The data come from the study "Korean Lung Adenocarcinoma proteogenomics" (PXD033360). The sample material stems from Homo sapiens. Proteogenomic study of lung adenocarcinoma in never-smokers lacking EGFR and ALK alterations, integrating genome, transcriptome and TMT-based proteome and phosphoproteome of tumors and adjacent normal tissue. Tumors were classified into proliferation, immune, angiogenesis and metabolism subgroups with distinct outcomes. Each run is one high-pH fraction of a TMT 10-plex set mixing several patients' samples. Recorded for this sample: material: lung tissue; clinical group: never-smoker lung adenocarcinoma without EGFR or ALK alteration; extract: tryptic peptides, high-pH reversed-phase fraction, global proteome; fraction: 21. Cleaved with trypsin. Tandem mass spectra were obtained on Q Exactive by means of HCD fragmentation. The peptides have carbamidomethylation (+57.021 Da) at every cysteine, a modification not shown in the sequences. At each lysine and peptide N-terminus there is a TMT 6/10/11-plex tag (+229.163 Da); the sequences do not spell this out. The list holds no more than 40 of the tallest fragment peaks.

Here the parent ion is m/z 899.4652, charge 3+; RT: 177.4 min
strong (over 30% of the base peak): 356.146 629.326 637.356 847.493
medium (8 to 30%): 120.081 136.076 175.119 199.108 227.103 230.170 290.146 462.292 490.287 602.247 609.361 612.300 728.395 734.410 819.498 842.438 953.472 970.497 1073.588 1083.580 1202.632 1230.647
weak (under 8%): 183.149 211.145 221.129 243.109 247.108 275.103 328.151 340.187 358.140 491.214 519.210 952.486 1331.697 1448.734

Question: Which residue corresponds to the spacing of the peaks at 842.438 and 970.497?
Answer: That is a gap of 128.059, so it matches glutamine (Q) (residue mass 128.059).

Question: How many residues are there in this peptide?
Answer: Its length is 20 residues.

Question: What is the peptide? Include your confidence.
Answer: PYFPIPEEYTFIQNVPLEDR
ID confidence: 0.99

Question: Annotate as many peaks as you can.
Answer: 847.49 (b5), 637.36 (b3), 629.33 (y5), 356.15 (int(PEE)), 227.10 (int(PE)), 490.29 (b2), 175.12 (y1), 819.50 (a5), 842.44 (y7), 970.50 (y8), 734.41 (b4), 290.15 (y2), 609.36 (a3), 1083.58 (y9), 120.08 (immonium F), 1202.63 (b8), 136.08 (immonium Y), 728.40 (y6), 199.11 (int(PE-CO)), 230.17 (tag ion), 1230.65 (y10), 953.47 (y8-NH3), 612.30 (y5-NH3), 462.29 (a2), 1073.59 (b7), 183.15 (int(PI-CO)), 1331.70 (y11), 340.19 (int(IPE)), 211.15 (int(PI)), 243.11 (int(QN)), 519.21 (int(PEEY)), 952.49 (y8-H2O), 1448.73 (b10-H2O)